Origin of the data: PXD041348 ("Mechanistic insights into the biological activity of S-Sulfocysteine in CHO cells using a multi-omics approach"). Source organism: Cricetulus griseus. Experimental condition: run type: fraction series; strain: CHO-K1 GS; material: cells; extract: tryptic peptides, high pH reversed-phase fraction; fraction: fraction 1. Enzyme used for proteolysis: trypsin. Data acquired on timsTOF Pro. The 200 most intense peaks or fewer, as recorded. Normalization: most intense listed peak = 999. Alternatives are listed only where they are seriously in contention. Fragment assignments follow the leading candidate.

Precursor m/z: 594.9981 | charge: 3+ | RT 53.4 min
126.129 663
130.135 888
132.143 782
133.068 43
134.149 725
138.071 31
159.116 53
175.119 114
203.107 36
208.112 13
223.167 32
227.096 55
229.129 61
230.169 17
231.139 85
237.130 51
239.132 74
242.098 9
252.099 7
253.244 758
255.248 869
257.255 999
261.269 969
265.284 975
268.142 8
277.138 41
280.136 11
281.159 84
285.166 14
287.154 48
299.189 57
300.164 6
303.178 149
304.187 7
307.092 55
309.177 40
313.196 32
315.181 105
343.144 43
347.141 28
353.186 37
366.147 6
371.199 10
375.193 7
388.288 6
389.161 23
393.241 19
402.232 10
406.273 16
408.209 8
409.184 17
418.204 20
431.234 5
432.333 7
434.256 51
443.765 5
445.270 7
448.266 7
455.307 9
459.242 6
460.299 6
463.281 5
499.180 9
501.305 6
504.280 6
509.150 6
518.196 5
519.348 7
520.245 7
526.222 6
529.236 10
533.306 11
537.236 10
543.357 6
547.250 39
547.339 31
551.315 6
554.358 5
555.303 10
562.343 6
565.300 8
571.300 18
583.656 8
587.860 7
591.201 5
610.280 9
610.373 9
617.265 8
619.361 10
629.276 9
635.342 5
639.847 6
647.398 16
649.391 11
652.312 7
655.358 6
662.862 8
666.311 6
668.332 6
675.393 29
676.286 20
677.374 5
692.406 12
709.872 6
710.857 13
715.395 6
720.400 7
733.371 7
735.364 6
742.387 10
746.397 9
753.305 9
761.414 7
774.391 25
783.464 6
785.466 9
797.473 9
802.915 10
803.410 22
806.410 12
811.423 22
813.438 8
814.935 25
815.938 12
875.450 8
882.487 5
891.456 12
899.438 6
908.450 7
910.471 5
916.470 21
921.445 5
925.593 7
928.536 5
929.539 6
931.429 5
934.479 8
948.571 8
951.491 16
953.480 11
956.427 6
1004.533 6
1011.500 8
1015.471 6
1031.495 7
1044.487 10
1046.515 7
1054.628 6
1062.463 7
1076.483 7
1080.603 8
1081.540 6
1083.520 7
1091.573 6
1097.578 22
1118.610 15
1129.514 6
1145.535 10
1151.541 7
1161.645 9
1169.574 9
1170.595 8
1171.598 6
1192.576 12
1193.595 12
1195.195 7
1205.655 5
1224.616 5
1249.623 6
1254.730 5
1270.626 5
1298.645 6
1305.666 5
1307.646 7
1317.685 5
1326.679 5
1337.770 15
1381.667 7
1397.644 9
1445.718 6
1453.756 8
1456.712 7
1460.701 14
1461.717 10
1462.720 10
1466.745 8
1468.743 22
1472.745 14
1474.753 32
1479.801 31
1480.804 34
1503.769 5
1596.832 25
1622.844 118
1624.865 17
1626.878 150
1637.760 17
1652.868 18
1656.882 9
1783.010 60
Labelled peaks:
m/z 126.129: reporter
m/z 130.135: reporter
m/z 132.143: reporter
m/z 134.149: reporter
m/z 175.119: y1
m/z 285.166: y2-H2O
m/z 303.178: y2
m/z 418.204: y3
m/z 434.256: b1
m/z 519.348: a2
m/z 529.236: y4-H2O
m/z 547.250: y4
m/z 547.339: b2
m/z 554.358: b4 2+
m/z 610.373: b5-NH3 2+
m/z 647.398: a3
m/z 675.393: b3
m/z 676.286: y5
m/z 1091.573: y6-NH3
m/z 1480.804: b7
Match: [TMTpro]-ELQK[TMTpro]EEDQR, probability 0.90
Monoisotopic mass: 1781.9769 Da
Intensity explained: 33%
Precursor neutral mass: 1781.972 Da